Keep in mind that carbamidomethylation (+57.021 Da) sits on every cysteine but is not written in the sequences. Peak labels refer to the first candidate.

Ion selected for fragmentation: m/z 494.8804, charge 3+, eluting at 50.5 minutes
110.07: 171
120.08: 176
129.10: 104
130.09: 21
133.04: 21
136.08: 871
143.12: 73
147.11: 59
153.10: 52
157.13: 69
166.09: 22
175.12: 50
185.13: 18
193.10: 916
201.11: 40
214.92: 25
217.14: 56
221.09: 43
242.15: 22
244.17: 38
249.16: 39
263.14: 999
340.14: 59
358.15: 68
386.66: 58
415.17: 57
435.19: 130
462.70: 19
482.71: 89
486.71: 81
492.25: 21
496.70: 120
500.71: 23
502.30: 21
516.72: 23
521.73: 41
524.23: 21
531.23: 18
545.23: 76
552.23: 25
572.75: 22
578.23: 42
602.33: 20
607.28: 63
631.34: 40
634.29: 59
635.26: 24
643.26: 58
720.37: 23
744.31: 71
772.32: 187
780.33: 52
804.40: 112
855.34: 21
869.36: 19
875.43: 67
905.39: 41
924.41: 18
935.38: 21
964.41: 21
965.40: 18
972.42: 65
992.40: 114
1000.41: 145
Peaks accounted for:
- y1 +F, 166.09
- y2 +P, 263.14
- y8, 905.39
- y9²⁺ +H, 521.73
- b2 +GY, 221.09
- b5 +GYH, 578.23
- b6 +G, 635.26
- b8 +YG, 855.34
- b9 +H, 992.40
- b9²⁺, 496.70
- b10²⁺ +P, 545.23
- a2, 193.10
- a9, 964.41
- internal-GYH, 358.15
- internal-GYHG, 415.17
- imm. H, 110.07
- imm. F, 120.08
- imm. Y, 136.08
Call: GYGYHGYGHPMPF - 0.99
Modifications: none | Molecular formula: C71H87N17O17S | Error: +0.5 ppm | Backbone bonds with an ion: 9 of 12 | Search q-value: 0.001 | From protein: Uncharacterized protein (100118531, A0A7M6UVR8) | Protein positions: 187-199 | Protein's organism: Nasonia vitripennis | Observed mass: 1481.619 Da

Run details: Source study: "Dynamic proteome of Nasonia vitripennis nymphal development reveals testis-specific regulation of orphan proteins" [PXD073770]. organism=Nasonia vitripennis. Digestion protease: trypsin. Instrument | Q Exactive HF.